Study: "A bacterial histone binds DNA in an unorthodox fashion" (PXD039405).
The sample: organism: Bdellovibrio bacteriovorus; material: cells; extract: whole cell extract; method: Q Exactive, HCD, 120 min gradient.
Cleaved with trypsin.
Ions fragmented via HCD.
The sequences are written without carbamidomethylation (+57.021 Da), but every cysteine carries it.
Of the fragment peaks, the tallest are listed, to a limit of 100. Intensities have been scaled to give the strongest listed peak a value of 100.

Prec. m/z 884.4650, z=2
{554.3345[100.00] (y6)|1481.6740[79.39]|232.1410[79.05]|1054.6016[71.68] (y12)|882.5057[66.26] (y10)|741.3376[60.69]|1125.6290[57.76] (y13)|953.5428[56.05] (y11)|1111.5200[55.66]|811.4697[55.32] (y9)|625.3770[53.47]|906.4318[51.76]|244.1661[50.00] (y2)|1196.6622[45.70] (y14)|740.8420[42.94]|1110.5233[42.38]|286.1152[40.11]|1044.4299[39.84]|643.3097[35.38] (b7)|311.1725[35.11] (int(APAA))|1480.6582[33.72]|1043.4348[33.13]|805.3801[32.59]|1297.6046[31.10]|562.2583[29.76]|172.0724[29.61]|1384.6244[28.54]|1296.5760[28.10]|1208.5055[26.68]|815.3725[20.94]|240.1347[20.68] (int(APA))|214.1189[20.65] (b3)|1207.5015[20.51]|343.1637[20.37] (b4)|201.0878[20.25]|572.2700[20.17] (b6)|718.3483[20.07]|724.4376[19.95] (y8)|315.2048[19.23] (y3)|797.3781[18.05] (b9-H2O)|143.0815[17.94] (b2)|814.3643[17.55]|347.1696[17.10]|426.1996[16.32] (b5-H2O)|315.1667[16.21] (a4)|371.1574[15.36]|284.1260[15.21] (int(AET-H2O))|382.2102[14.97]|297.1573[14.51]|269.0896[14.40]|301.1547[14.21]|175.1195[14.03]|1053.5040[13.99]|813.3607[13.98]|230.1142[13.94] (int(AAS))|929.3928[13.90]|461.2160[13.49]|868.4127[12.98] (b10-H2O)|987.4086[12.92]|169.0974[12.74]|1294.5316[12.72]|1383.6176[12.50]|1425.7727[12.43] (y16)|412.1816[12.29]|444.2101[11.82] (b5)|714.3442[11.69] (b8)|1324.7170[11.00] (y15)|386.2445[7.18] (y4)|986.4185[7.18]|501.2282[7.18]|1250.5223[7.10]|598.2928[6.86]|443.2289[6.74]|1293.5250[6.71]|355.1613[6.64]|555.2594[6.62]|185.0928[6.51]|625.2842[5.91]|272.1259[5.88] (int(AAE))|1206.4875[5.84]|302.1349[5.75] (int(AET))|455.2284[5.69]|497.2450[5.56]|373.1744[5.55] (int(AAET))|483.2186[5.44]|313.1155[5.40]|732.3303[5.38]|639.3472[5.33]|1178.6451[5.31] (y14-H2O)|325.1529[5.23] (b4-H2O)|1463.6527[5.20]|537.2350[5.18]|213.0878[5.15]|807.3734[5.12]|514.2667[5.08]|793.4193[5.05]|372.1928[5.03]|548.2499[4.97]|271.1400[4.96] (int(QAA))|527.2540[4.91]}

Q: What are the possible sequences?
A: AAAETQAATAASVAPAAAPK
Confidence: 0.99

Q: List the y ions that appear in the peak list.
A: y2, y3, y4, y6, y8, y9, y10, y11, y12, y13, y14, y15 and y16.

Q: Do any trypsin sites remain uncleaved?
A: None.

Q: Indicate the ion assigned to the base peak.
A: The ion at m/z 554.3345 is y6, corresponding to the last 6 residues (PAAAPK), charge 1+.

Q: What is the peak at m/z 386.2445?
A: m/z 386.2445 is y4: the last 4 residues (AAPK), charge 1+.